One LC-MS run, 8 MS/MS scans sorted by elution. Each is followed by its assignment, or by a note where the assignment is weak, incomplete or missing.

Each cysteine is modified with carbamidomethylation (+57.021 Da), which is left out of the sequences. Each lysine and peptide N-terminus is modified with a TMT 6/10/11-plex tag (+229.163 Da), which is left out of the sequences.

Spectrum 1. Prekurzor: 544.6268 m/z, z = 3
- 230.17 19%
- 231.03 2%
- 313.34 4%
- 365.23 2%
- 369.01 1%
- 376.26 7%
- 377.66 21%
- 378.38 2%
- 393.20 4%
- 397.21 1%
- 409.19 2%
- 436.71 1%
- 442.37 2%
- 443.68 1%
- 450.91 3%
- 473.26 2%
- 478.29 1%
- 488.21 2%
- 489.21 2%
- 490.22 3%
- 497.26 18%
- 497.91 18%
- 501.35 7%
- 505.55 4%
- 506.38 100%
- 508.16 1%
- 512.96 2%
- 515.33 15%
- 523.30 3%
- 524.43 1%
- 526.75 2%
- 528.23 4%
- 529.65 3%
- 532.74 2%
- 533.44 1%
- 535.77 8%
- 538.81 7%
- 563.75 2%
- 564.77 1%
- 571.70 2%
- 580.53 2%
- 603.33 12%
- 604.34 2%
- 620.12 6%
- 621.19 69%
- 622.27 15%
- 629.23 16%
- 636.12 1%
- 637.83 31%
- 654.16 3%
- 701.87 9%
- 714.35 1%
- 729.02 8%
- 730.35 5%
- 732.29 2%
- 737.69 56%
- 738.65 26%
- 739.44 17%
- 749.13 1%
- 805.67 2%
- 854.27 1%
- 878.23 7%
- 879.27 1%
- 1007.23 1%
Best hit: no reliable match
Observed mass: 1630.859 Da

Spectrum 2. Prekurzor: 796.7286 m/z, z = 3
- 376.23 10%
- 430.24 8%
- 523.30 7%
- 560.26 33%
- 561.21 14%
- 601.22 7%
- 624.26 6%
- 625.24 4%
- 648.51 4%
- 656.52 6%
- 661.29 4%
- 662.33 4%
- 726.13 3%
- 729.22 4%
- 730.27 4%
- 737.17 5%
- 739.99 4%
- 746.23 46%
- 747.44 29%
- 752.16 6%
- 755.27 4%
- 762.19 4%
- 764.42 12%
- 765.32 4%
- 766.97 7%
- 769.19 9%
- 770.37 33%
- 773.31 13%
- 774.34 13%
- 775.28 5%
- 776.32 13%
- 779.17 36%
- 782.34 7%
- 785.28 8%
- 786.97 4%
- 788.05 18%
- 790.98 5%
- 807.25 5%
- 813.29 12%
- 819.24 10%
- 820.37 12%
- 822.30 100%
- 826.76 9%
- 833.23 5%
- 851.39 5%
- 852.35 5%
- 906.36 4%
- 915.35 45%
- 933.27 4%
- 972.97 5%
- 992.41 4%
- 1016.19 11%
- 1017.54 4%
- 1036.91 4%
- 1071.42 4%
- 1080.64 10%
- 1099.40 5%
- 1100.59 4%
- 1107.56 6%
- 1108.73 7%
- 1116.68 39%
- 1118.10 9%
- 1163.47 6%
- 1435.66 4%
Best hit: SQDADSPGSSGAPENLTFK and a sodium ion in place of a proton (+21.982 Da), position not fixed by the fragments
Posterior probability: 90%
Competing matches: nothing close
From protein: Afadin (AFDN, P55196)
Species: Homo sapiens
Observed mass: 2387.164 Da
Marked peaks: y(14)++ 822.30, b(5)+ 746.23, y(16)++ 915.35, b(3)+ 560.26, b(3)+ 13C 561.21, y(14)-H2O++ or y(14)-NH3++ 813.29, y(1)+ 376.23, b(15)++ 826.76, y(2)+ 523.30, y(3)+ 624.26, y(5)+ 851.39, b(6)+ 833.23, b(5)-NH3+ 729.22

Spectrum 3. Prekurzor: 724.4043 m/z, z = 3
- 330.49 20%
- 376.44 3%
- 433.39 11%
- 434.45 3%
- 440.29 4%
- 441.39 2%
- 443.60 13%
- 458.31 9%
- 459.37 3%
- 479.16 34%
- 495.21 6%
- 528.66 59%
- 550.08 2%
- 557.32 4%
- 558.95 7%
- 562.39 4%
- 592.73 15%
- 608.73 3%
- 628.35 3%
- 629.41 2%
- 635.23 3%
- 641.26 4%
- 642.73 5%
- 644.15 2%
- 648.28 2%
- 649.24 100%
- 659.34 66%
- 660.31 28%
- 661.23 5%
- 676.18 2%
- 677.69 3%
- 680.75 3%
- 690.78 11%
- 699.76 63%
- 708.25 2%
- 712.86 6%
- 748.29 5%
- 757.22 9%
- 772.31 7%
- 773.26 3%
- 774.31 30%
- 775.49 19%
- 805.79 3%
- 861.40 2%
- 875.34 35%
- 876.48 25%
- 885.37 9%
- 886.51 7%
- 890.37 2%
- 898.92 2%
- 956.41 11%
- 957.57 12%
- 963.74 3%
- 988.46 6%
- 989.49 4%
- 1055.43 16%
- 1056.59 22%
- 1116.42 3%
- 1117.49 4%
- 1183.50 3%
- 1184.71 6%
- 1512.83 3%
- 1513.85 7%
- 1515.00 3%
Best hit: DAGEGLLAVQITDPEGK
Posterior probability: 99%
Competing matches: nothing close
Calculated mass: 2170.1887 Da
Precursor error: +1.1 ppm
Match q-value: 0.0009
From protein: Filamin-A (FLNA, P21333)
Species: Homo sapiens
Observed mass: 2170.191 Da
Marked peaks: b(11)++ 649.24, y(4)+ 659.34, b(12)++ 699.76, b(9)++ 528.66, y(6)+ 875.34, b(8)++ 479.16, y(5)+ 774.31, y(4)+ 13C 660.31, y(6)+ 13C 876.48, y(4)++ or b(5)++ 330.49, y(5)+ 13C 775.49, b(9)+ 1055.43, b(10)++ 592.73, b(12)-H2O++ or b(12)-NH3++ 690.78, b(8)+ 956.41, y(2)+ 433.39, b(7)+ 885.37, b(6)+ 772.31, y(8)++ 558.95, y(7)+ 988.46, y(7)+ 13C 989.49, y(9)++ 608.73, b(6)+ 13C 773.26, y(2)+ 13C 434.45, b(10)+ 1183.50, y(12)+ 1512.83, y(8)+ 1116.42

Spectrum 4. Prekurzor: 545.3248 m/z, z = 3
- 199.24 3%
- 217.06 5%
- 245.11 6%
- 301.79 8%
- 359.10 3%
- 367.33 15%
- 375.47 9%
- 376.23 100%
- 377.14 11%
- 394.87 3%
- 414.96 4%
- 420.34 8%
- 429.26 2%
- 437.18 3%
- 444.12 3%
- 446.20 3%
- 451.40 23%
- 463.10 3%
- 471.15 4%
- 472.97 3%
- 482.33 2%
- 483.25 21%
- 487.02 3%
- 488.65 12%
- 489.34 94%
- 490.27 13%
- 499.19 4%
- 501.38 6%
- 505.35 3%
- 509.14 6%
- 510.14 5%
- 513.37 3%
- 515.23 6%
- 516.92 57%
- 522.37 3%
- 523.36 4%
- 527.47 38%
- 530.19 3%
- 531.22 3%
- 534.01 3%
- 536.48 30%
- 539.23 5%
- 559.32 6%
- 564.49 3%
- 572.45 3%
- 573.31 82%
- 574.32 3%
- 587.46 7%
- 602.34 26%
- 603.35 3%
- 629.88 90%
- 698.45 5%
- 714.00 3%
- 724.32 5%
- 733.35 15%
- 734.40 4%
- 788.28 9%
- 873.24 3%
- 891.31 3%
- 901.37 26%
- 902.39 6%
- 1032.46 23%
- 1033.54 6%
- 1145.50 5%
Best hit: TLN(deam)NDIMLIK
Posterior probability: 90%
Competing matches: TLNN(deam)DIMLIK, 5%
These differ only in where the modification sits.
Calculated mass: 1632.9526 Da
Precursor error: -0.0 ppm
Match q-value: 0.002
Observed mass: 1632.953 Da
Marked peaks, taking the likeliest candidate: y(1)+ 376.23, y(2)+ 489.34, b(9)++ 629.88, b(8)++ 573.31, b(7)++ 516.92, b(6)+ 901.37, y(3)+ 602.34, b(7)+ 1032.46, b(6)++ 451.40, y(4)+ 733.35, y(4)++ 367.33, y(2)+ 13C 490.27, y(1)+ 13C 377.14, b(5)+ 788.28, y(3)++ 301.79, y(2)++ 245.11, b(7)+ 13C 1033.54, b(3)+ 559.32, b(6)+ 13C 902.39, b(8)+ 1145.50, y(4)+ 13C 734.40, y(3)+ 13C 603.35, b(2)+ 444.12, a(3)+ 531.22

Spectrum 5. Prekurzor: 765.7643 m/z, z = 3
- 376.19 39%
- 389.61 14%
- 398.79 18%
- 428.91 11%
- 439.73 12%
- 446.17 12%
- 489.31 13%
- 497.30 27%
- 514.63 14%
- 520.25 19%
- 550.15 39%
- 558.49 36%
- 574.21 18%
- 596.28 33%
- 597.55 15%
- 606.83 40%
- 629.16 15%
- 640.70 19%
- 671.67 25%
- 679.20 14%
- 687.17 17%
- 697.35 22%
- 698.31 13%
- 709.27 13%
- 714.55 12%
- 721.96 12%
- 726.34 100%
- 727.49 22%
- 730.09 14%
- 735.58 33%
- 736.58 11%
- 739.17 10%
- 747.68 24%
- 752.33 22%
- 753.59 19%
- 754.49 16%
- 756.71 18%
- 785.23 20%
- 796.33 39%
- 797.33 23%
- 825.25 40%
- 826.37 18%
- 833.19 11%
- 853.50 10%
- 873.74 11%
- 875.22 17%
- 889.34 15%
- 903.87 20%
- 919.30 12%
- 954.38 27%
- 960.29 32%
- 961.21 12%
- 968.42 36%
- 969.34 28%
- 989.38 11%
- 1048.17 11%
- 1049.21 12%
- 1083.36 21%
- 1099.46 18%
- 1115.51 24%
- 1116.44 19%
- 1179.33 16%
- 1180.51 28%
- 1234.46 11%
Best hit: IVGSQGAEGALEEVPLEVLR
Posterior probability: 90%
Competing matches: nothing close
Calculated mass: 2294.2685 Da
Precursor error: +1.1 ppm
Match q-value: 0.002
From protein: TBC1 domain family member 10A (TBC1D10A, Q9BXI6)
Species: Homo sapiens
Observed mass: 2294.271 Da
Peptide ends: one end was not made by the enzyme
Marked peaks: y(6)+ 726.34, y(7)+ 825.25, b(11)++ 606.83, b(10)++ 550.15, b(13)++ 735.58, y(8)+ 954.38, y(9)+ 1083.36, b(14)++ 785.23, b(10)+ 1099.46, y(7)+ 13C 826.37, y(5)+ 629.16, y(6)-NH3+ 709.27

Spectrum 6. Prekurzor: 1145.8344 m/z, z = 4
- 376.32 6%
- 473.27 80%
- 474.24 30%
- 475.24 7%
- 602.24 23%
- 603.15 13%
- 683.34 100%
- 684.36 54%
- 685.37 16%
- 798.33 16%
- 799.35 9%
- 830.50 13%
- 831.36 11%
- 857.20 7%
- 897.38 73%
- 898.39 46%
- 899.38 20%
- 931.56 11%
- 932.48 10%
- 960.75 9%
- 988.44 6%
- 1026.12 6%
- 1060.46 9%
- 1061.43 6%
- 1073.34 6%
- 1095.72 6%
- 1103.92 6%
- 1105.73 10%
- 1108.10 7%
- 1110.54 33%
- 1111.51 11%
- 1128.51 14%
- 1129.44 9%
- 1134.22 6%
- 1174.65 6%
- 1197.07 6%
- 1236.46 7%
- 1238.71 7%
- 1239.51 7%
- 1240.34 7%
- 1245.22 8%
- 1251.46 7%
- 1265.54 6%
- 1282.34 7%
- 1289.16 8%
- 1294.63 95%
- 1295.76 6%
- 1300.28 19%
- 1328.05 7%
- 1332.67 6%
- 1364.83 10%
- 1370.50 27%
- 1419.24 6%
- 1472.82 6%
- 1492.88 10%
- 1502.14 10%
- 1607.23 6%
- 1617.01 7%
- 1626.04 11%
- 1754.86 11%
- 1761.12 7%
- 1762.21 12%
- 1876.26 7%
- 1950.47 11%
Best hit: ETAAPVVPELSSDIDSSNFDDIEDDKGDVETFPIPK picked at isotope +1
Posterior probability: 85%
Competing matches: anything else, 15%
Calculated mass: 4578.2997 Da
From protein: Rho-associated protein kinase 2 (ROCK2, O75116)
Species: Homo sapiens
Observed mass: 4579.308 Da (M+1 peak)
Marked peaks: y(4)+ 683.34, y(31)+++ 1294.63, y(2)+ 473.27, b(7)+ 897.38, y(4)+ 13C 684.36, b(7)+ 13C 898.39, y(2)+ 13C 474.24, y(20)++ 1370.50, b(4)+ 602.24, b(6)+ 798.33, y(5)+ 830.50, y(6)+ 931.56, b(6)+ 13C 799.35, y(7)+ 1060.46, y(7)+ 13C 1061.43, y(1)+ 376.32

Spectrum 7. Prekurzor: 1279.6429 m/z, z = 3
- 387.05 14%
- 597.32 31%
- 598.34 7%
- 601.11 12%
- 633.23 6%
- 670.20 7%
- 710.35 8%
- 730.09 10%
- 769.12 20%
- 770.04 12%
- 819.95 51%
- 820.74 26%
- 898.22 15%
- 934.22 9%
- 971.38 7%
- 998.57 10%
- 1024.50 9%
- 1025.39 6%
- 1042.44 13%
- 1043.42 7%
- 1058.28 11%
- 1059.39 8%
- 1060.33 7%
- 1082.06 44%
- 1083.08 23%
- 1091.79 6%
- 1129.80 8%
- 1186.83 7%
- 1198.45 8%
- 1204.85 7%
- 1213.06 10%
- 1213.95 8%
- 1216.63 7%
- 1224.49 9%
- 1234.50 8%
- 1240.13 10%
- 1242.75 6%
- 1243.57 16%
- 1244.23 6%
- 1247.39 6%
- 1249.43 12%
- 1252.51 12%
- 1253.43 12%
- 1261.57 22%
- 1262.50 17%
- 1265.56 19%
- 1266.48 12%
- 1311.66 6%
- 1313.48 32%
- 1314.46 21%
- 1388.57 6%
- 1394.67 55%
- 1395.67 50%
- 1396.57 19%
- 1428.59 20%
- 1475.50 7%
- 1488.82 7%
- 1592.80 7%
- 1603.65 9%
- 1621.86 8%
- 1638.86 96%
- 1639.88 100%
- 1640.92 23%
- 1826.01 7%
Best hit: LPEPEELDLEPENM(ox)ESVPLDPSASSSSLPLPDR picked at isotope +2
Posterior probability: 85%
Competing matches: anything else, 15%
Calculated mass: 3833.8608 Da
From protein: Insulin-like growth factor 1 receptor (IGF1R, P08069)
Species: Homo sapiens
Observed mass: 3835.907 Da (M+2 peak)
Marked peaks: y(16)+ 13C 1639.88, y(16)+ 1638.86, b(10)+ 1394.67, y(16)++ 819.95, b(10)+ 13C 1395.67, y(13)+ 1313.48, y(5)+ 597.32, b(20)++ 1261.57, y(13)+ 13C 1314.46, y(14)+ 1428.59, b(9)+ 1265.56, y(3)+ 387.05, b(20)-H2O++ 1252.51, b(9)+ 13C 1266.48, y(10)+ 1058.28, y(12)-H2O+ 1198.45, y(6)+ 710.35, y(10)+ 13C 1059.39, y(16)-NH3+ 1621.86, y(5)+ 13C 598.34, a(12)+ 1592.80, y(9)+ 971.38, y(12)+ 1216.63, b(9)++ 633.23

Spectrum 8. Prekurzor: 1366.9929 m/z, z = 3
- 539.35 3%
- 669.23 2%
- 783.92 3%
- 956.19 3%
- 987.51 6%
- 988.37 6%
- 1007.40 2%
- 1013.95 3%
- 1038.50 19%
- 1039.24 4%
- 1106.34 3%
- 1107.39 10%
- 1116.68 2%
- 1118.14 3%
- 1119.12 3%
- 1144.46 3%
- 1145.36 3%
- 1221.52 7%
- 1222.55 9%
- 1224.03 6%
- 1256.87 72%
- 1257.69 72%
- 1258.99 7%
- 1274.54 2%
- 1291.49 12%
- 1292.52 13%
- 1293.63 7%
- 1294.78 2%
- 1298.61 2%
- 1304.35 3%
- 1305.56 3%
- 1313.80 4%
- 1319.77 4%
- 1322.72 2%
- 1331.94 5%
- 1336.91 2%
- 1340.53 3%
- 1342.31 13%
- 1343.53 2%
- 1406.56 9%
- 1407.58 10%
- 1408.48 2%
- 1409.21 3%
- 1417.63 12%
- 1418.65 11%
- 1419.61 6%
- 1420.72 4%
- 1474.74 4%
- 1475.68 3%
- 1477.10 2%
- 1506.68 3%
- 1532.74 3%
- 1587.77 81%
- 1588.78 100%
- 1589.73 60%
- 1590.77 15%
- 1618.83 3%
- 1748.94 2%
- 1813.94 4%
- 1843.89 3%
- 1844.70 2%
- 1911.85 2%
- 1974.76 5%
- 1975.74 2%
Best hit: EAMQQADDWLGIPQVITPEEIVDPNVDEHSVMTY
Posterior probability: 90%
Competing matches: nothing close
Calculated mass: 4097.9441 Da
Precursor error: +3.1 ppm
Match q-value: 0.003
From protein: Filamin-A (FLNA, P21333)
Species: Homo sapiens
Observed mass: 4097.957 Da
Peptide ends: one end was not made by the enzyme
Marked peaks: b(12)+ 1587.77, y(22)++ 1256.87, b(10)+ 1417.63, y(11)+ 1291.49, b(10)+ 13C 1418.65, y(12)+ 13C 1407.58, y(12)+ 1406.56, y(17)++ 987.51, b(11)+ 1474.74, b(11)+ 13C 1475.68, y(14)+ 1618.83, b(15)+ 1911.85, y(11)-NH3+ 1274.54

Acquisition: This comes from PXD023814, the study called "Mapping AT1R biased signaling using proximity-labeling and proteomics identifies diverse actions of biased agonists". The sample under study is from Homo sapiens. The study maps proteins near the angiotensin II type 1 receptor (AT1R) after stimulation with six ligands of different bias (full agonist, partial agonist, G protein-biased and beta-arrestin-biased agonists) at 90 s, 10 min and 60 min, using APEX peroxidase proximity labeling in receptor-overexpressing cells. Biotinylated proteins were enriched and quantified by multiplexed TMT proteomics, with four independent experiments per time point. Sample conditions: material: cells (streptavidin-enriched proximity-labeled proteins); genotype: doxycycline-inducible AT1R-APEX overexpression; extract: biotin-streptavidin enrichment; method: TMT multiplexed labeling, Orbitrap. Cleavage enzyme: trypsin. Tandem mass spectra were obtained by CID. Expect fragment mass errors of up to 0.5 m/z.